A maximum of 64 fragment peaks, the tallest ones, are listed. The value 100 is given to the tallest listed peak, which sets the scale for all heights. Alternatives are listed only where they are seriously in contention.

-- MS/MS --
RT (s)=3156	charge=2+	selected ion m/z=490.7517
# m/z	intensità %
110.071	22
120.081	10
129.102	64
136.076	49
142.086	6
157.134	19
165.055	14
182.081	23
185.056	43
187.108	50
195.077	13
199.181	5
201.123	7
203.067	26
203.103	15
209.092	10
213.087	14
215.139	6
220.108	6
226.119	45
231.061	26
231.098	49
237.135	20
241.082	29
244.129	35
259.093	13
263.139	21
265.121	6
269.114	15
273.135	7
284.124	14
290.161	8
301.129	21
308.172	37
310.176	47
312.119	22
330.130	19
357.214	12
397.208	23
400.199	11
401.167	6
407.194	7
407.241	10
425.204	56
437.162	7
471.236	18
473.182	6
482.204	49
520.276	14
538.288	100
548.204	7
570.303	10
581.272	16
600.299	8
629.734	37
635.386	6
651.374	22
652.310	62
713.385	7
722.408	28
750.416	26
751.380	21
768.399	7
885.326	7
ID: EEAIIDKY
Probability correct: 99%
Mods: none
Chemical formula: C44H69N9O16
Calculated monoisotopic mass: 979.4862 Da
Precursor error: +2.7 ppm
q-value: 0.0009
From protein: All-trans-retinol 13,14-reductase (RETSAT, Q6NUM9)
Taxon: Homo sapiens
Fragment matches:
182.081	y1
310.176	y2
425.204	y3
538.288	y4
651.374	y5
722.408	y6
259.093	b2
330.130	b3
407.194	y3-H2O
520.276	y4-H2O
241.082	b2-H2O
312.119	b3-H2O
231.098	a2
357.214	int IDK
136.076	immonium Y

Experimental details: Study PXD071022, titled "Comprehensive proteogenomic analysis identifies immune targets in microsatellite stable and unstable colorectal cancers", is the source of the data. The sample analysed here came from Homo sapiens. Sample details: material: primary tumor tissue (large intestine); clinical group: colorectal adenocarcinoma; extract: HLA class I peptides (W6/32 immunoprecipitation). Data were acquired on peptides that had not been treated with a protease. The data come from Orbitrap Ascend.